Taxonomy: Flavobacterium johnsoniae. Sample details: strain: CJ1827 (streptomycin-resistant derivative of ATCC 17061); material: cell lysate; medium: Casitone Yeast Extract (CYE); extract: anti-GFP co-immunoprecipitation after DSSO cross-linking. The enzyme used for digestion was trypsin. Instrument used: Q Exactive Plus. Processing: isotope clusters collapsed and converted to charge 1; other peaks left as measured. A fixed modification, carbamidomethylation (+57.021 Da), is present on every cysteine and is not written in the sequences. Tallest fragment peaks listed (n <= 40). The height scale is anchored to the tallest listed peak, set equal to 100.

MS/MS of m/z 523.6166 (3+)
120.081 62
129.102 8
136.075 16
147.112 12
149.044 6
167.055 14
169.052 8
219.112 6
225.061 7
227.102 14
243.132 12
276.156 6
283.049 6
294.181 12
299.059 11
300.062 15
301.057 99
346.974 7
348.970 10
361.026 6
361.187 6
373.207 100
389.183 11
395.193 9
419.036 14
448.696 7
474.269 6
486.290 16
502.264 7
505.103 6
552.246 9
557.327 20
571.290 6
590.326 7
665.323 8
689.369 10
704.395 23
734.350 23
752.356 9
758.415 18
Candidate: IPAGYYSLFAIPEK
Probability: 99%
Mods: none
Explained intensity: 55%
Bonds covered: 9 of 13
Species: Flavobacterium johnsoniae
Measured neutral mass: 1567.828 Da
Order not shown by the fragments: I1-Y5
Peak annotations: 147.112 (y1 +K) | 276.156 (y2 +E) | 373.207 (y3 +P) | 486.290 (y4 +I) | 557.327 (y5 +A) | 704.395 (y6 +F) | 502.264 (b5) | 665.323 (b6 +Y) | 752.356 (b7 +S) | 129.102 (y1-H2O) | 734.350 (b7-H2O) | 474.269 (a5) | 219.112 (int(FA)) | 227.102 (int(PE)) | 389.183 (int(PAGY)) | 552.246 (int(PAGYY)) | 120.081 (immonium F) | 136.075 (immonium Y)